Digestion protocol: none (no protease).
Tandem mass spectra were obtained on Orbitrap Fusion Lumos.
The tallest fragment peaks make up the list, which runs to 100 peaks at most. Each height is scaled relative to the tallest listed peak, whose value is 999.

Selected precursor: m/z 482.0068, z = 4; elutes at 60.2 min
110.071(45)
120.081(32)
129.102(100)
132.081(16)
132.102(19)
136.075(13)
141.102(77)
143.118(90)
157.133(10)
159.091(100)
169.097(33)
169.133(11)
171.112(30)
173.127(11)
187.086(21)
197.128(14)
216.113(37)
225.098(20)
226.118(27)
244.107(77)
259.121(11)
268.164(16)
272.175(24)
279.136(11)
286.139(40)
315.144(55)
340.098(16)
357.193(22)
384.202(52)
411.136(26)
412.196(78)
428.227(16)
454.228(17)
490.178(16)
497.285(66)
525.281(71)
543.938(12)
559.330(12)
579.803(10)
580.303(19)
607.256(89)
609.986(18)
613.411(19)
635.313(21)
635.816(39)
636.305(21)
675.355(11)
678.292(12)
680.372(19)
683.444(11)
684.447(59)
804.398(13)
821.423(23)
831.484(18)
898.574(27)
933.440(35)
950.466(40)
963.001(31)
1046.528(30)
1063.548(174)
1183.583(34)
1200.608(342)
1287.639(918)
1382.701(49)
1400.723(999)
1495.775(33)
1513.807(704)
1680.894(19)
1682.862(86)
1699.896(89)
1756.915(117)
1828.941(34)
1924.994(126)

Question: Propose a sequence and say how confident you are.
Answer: PAGWILSHLETYRRPE
Conf.: very high, 99%
Next best: none

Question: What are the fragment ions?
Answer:
y6: 821.423
y7: 950.466
y8: 1063.548
y9: 1200.608
y10: 1287.639
y11: 1400.723
y12: 1513.807
y13: 1699.896
y14: 1756.915
y15+++: 609.986
b2: 169.097
b3: 226.118
b4: 412.196
b5: 525.281
b14: 1680.894
y6-NH3: 804.398
y7-NH3: 933.440
y8-NH3: 1046.528
y9-NH3: 1183.583
y10-H2O++: 635.313
y10-NH3++: 635.816
y11-H2O: 1382.701
y13-NH3: 1682.862
a2: 141.102
a4: 384.202
a5: 497.285
parent++: 963.001
parent: 1924.994
internal GW-CO: 216.113
internal SH: 225.098
internal GW: 244.107
internal AGW: 315.144
internal GWI: 357.193
internal AGWI: 428.227
imm(H): 110.071
imm(Y): 136.075
imm(W): 159.091

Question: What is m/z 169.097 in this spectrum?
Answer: The ion observed at m/z 169.097 is b2. It represents the first 2 residues (PA), charge 1+.

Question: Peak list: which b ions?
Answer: b2, b3, b4, b5 and b14.

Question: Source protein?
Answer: Cytochrome c oxidase subunit 8A, mitochondrial (COX8A, P10176, Homo sapiens), residues 54 to 69.

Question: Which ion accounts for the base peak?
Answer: The identity of the m/z 1400.723 peak is y11: the last 11 residues (LSHLETYRRPE), charge 1+.